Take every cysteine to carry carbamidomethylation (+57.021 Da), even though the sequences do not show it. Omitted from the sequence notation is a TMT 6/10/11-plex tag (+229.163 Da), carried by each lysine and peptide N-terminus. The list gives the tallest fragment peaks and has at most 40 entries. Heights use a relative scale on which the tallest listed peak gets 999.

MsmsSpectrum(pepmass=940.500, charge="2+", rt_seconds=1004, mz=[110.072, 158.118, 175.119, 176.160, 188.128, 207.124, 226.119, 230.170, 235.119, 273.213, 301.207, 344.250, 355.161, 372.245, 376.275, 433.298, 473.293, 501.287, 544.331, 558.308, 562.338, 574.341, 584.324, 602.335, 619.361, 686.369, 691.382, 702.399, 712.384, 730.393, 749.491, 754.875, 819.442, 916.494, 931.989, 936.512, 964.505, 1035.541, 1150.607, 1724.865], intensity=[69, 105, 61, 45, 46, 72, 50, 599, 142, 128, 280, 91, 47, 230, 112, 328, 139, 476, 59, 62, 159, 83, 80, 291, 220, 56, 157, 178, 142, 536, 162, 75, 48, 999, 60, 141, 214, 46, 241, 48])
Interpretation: AAETQPHPQEEGK (prob. 99%)
Modified residues: only the fixed ones
Elemental formula: C75[13C]8H132N20[15N]2O27
Theoretical neutral mass: 1878.9841 Da
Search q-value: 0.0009
Protein: Cardiomyopathy-associated protein 5 (Cmya5, Q70KF4)
Measured neutral mass: 1878.985 Da
Order taken from the database: P6-H7
Fragment annotation: Imm-H (110.072), internal-PH-CO (207.124), internal-QP (226.119), tag ion (230.170), internal-PH (235.119), a1 (273.213), b1 (301.207), a2 (344.250), internal-PQE (355.161), b2 (372.245), y1 (376.275), y2 (433.298), a3 (473.293), b3 (501.287), y3-H2O (544.331), y3 (562.338), a4 (574.341), b4-H2O (584.324), b4 (602.335), y4 (691.382), a5 (702.399), b5-H2O (712.384), b5 (730.393), y11++ (754.875), y5 (819.442), y6 (916.494), prec-NH3++ (931.989), a7 (936.512), b7 (964.505), y7-H2O (1035.541), y8 (1150.607)

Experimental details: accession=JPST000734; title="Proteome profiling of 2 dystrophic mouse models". The sample material stems from Mus musculus. Conditions of this sample: strain: C57BL/6 background; material: tibialis anterior muscle; health: mixed: healthy and Duchenne muscular dystrophy models; multiplexed genotypes: wild type, mdx, mdx52 (3 mice each); fraction: IEF fraction 66. enzyme=trypsin. The instrument was Q Exactive, and the fragmentation method was HCD.